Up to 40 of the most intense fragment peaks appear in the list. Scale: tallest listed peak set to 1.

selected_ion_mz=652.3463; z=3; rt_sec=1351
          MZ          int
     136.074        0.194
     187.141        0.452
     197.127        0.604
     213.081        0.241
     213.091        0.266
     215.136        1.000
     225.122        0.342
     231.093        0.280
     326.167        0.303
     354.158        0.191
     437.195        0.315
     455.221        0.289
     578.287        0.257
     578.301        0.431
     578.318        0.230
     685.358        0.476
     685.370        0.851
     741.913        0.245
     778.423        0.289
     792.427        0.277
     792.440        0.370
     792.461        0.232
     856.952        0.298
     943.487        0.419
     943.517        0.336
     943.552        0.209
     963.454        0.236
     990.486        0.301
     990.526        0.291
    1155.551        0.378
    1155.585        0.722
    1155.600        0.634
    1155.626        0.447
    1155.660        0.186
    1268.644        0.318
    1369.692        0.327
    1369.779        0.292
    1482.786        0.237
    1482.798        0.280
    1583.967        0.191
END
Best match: ELETITIPDLRGKEGHF (high)
Formula: C87H139N23O28
Calculated mass: 1954.0160 Da
Error: +0.6 ppm
Explained intensity: 47%
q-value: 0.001
Taxon: Homo sapiens
Neutral mass: 1954.017 Da
Matched peaks: 213.091 -> int(PD); 215.136 -> a2; 225.122 -> b2-H2O; 231.093 -> int(ET); 326.167 -> int(IPD); 354.158 -> b3-H2O; 455.221 -> b4-H2O; 578.301 -> y10++; 685.370 -> y12++; 741.913 -> y13++; 792.427 -> y14++; 856.952 -> y15++; 943.517 -> y8; 1155.585 -> y10; 1268.644 -> y11; 1369.692 -> y12; 1482.798 -> y13

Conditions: The sample originates from Homo sapiens. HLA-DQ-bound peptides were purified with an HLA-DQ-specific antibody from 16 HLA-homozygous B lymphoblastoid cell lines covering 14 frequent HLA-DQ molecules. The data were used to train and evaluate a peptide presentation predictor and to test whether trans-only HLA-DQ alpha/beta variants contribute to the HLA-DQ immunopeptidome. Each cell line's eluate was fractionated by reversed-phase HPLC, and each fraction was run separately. Sample conditions: run type: fraction series; strain: IHW09060; material: HLA-homozygous B lymphoblastoid cells; medium: RPMI with 15% fetal bovine serum and sodium pyruvate; extract: HLA-DQ-bound peptides (SPVL3 antibody affinity eluate); fraction: RP-HPLC fraction 22. Sample preparation did not include digestion with a protease. Instrument used: TripleTOF 5600.